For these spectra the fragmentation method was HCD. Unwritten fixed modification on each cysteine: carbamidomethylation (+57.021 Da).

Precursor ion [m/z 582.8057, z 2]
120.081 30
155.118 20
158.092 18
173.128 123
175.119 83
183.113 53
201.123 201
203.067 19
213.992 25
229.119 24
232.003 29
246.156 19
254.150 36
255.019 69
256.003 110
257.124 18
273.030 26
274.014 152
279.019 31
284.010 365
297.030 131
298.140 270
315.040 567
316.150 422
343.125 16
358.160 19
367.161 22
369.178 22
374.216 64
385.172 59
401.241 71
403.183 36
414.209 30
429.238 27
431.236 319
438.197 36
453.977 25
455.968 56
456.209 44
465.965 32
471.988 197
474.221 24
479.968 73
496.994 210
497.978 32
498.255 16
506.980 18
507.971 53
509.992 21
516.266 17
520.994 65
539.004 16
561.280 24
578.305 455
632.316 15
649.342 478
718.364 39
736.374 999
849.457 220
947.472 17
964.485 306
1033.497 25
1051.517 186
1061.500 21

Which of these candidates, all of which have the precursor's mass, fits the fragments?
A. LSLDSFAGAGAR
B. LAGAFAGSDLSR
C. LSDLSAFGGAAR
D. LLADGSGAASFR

Answer C: LSDLSAFGGAAR.

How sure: almost certain
Explained peaks:
120.081,immonium F
158.092,y1-NH3
173.128,a2
175.119,y1
183.113,b2-H2O
201.123,b2
203.067,internal-SD
229.119,internal-DL
246.156,y2
257.124,internal-GGAA
298.140,b3-H2O
316.150,b3
374.216,y4
401.241,a4
403.183,internal-SDLS
414.209,y5-NH3
429.238,b4
431.236,y5
498.255,b5-H2O
516.266,b5
561.280,y6-NH3
578.305,y6
632.316,y7-NH3
649.342,y7
718.364,y8-H2O
736.374,y8
849.457,y9
964.485,y10
1033.497,y11-H2O
1051.517,y11